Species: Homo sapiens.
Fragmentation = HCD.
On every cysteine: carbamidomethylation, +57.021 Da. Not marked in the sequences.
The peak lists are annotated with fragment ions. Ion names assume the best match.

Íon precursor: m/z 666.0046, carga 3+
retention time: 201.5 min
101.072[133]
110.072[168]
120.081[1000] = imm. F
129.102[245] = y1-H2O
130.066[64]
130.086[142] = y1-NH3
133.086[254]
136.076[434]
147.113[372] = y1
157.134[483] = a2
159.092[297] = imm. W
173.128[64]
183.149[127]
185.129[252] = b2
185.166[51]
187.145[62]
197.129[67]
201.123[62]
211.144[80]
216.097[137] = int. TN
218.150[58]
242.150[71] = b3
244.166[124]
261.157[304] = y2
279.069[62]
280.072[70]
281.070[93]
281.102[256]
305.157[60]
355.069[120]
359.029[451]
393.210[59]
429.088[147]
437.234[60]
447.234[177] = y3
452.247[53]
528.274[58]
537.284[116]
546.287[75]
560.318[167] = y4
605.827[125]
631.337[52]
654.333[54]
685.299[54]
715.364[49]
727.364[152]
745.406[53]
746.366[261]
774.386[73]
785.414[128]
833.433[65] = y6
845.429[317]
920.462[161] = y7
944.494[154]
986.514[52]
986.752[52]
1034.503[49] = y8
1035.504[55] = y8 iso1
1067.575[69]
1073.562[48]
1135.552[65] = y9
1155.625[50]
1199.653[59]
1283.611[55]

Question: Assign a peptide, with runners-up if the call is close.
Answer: ALGSGATGVFTNSSWLWNK (confidence 99%)